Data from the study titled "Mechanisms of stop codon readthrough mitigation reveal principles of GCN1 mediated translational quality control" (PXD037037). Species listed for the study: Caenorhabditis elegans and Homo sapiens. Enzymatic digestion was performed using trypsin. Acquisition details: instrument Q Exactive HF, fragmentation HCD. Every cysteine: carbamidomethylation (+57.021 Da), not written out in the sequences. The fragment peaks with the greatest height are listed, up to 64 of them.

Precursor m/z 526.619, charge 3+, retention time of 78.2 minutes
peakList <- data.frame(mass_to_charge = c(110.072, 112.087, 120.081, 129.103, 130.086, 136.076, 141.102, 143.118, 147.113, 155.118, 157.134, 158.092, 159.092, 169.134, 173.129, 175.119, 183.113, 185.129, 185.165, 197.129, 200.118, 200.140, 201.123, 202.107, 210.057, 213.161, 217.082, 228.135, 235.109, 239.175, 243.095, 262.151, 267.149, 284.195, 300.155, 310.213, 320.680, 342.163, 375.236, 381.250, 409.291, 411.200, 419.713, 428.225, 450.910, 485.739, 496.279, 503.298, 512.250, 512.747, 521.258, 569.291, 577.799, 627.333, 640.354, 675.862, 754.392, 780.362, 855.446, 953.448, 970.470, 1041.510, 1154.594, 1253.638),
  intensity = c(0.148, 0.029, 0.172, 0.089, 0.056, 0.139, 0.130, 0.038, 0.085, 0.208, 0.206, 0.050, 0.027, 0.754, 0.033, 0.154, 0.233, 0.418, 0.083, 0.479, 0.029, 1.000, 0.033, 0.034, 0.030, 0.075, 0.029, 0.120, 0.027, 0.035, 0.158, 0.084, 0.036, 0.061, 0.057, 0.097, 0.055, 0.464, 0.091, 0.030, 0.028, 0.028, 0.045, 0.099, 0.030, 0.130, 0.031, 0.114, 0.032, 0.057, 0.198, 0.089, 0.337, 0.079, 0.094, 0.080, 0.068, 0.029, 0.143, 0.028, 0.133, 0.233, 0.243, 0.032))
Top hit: NIPVLADTNHQISR, probability 99%
PTMs: none; Molecular formula: C67H112N22O22; Calculated monoisotopic mass: 1576.8322 Da; Matched intensity: 78%; Backbone bonds with an ion: 12 of 13; Termini: one end was not made by the enzyme; Stretches of unproven order: N1-I2
Fragment matches:
- 175.119: y1 +R
- 262.151: y2 +S
- 375.236: y3 +I
- 503.298: y4 +Q
- 640.354: y5 +H
- 320.680: y5^2
- 754.392: y6 +N
- 855.446: y7 +T
- 428.225: y7^2
- 970.470: y8 +D
- 485.739: y8^2
- 1041.510: y9 +A
- 521.258: y9^2
- 1154.594: y10 +L
- 577.799: y10^2
- 627.333: y11^2 +V
- 675.862: y12^2 +P
- 450.910: y12^3
- 228.135: b2 +NI
- 158.092: y1-NH3
- 419.713: y7-NH3^2
- 953.448: y8-NH3
- 512.250: y9-H2O^2
- 512.747: y9-NH3^2
- 569.291: y10-NH3^2
- 200.140: a2
- 157.134: internal LA-CO
- 169.134: internal PV-CO
- 173.129: internal IS-CO
- 183.113: internal IS-H2O
- 185.129: internal LA
- 185.165: internal VL-CO
- 197.129: internal PV
- 201.123: internal IS
- 213.161: internal VL
- 217.082: internal DT
- 284.195: internal VLA
- 300.155: internal LAD
- 310.213: internal IPV
- 381.250: internal PVLA
- 496.279: internal PVLAD
- 110.072: H immonium
- 112.087: R-NH3 immonium